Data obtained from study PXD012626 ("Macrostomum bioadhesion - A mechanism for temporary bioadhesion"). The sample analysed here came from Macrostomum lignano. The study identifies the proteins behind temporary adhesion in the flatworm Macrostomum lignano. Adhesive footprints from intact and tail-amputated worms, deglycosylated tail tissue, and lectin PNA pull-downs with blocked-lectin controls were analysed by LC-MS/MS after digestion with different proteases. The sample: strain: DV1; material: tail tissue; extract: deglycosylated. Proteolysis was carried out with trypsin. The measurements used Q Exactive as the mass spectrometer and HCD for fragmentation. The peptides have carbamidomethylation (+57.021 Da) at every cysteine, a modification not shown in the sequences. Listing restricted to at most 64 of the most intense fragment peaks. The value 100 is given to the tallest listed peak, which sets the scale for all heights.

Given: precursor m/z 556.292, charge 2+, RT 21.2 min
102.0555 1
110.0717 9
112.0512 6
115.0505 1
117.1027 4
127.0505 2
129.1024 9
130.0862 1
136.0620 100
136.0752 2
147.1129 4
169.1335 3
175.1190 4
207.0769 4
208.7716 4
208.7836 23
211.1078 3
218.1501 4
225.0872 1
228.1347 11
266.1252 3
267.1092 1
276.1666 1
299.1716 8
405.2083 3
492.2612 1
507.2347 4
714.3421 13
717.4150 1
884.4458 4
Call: VQAVPPDETR, confident, 99%
Modifications: none; Formula: C47H78N14O17; Calculated mass: 1110.5669 Da; Share of listed intensity explained: 20%; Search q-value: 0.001; Precursor neutral mass: 1110.569 Da; Residues the ladder does not order: V1-Q2, P5-D7
Marked peaks: 102.0555 = immonium E, 175.1190 = y1, 211.1078 = b2-NH3, 228.1347 = b2, 276.1666 = y2, 299.1716 = b3, 405.2083 = y3, 714.3421 = y6, 884.4458 = y8